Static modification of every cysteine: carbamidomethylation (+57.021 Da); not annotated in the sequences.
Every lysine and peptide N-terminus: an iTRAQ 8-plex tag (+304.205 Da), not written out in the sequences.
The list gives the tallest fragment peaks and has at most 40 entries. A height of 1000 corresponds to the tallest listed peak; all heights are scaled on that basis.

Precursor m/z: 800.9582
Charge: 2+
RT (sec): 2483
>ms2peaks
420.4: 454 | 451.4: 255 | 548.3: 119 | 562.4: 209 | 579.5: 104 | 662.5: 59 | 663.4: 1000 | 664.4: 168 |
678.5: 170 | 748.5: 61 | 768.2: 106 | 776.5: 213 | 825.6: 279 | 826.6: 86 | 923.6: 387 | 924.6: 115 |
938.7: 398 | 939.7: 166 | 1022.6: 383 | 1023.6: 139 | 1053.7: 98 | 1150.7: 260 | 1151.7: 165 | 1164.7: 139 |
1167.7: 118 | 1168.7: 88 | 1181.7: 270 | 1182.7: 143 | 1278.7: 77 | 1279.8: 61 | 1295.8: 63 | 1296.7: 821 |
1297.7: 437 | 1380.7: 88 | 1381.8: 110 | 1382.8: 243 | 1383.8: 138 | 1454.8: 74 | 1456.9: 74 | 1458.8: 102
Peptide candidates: {"DQDIFVQK": "99%"}
Theoretical neutral mass: 1599.9082 Da
Explained intensity: 69%
Backbone bonds with an ion: 7 of 7
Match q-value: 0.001
Protein match: Biliverdin reductase A (Blvra, P46844)
Location: 253-260
What each peak is:
| m/z | ion |
|---|---|
| 420.4 | b1 |
| 451.4 | y1 |
| 548.3 | b2 |
| 562.4 | y2-NH3 |
| 579.5 | y2 |
| 663.4 | b3 |
| 664.4 | b3 iso1 |
| 678.5 | y3 |
| 748.5 | a4 |
| 776.5 | b4 |
| 825.6 | y4 |
| 826.6 | y4 iso1 |
| 923.6 | b5 |
| 924.6 | b5 iso1 |
| 938.7 | y5 |
| 939.7 | y5 iso1 |
| 1022.6 | b6 |
| 1023.6 | b6 iso1 |
| 1053.7 | y6 |
| 1150.7 | b7 |
| 1151.7 | b7 iso1 |
| 1164.7 | y7-NH3 |
| 1181.7 | y7 |
| 1182.7 | y7 iso1 |

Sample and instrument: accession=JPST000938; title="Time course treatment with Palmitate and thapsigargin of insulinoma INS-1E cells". Organism of origin: Rattus rattus. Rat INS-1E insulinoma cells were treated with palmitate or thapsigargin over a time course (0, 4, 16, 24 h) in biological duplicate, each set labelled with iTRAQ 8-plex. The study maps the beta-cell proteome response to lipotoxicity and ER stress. Sample details: material: INS-1E insulinoma cells; strain: INS-1E. Enzyme used for proteolysis: trypsin. Spectra were acquired by CID fragmentation; the instrument was LTQ Orbitrap Velos. MS2 resolution: low (0.5 m/z tolerance).